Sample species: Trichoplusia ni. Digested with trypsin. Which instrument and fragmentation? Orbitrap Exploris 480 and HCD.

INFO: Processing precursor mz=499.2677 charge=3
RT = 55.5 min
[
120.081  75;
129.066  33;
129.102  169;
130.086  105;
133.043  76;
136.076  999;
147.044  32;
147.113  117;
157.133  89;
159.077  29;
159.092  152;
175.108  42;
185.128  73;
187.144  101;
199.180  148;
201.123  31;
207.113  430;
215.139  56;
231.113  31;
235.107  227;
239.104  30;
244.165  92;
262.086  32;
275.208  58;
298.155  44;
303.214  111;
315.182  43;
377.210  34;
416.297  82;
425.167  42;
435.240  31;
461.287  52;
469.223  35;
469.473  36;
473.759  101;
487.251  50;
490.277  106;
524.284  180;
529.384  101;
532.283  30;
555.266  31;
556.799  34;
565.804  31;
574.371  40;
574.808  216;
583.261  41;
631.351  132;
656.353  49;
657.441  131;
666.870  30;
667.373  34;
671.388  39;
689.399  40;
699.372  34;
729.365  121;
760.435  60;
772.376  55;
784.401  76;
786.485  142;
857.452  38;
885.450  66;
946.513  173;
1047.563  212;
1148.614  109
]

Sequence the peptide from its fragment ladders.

Precursor: m/z 499.2677; charge: 3+; neutral mass: 1494.781 Da.

y series | from C-terminus | start H2O + H+ (19.018):
y1 147.113: +128.095 = K
y2 303.214: +156.101 = R
y3 416.297: +113.083 = L/I
y4 529.384: +113.087 = L/I
y5 657.441: +128.057 = Q
y6 786.485: +129.044 = E
y7 946.513: +160.028 = C(+57.02)
y8 1047.563: +101.050 = T
y9 1148.614: +101.051 = T
Difference between MH+ and the last y ion: 347.17 = a gap, not read here

Putting the steps together: {347.17}TTC[+57.0215]EQLLRK. This is not a full sequence. L = Leu or Ile.

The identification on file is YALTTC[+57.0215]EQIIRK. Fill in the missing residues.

347.17: YAL, 347.185 by calculation
Whole peptide: calculated 1494.786 Da, measured 1494.781.

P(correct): 99%
Annotated peaks:
| m/z | ion |
|---|---|
| 129.10 | y1-H2O |
| 130.09 | y1-NH3 |
| 133.04 | Imm-C(cam) |
| 136.08 | Imm-Y |
| 147.11 | y1 |
| 157.13 | internal AL-CO |
| 185.13 | internal AL |
| 187.14 | internal LT-CO |
| 207.11 | a2 |
| 215.14 | internal LT |
| 235.11 | b2 |
| 262.09 | internal TC[+57.0215] |
| 303.21 | y2 |
| 416.30 | y3 |
| 473.76 | y7++ |
| 524.28 | y8++ |
| 529.38 | y4 |
| 532.28 | b5-H2O |
| 565.80 | y9-H2O++ |
| 574.81 | y9++ |
| 631.35 | y10++ |
| 657.44 | y5 |
| 666.87 | y11++ |
| 667.37 | y11++ isotope |
| 786.49 | y6 |
| 946.51 | y7 |
| 1047.56 | y8 |
| 1148.61 | y9 |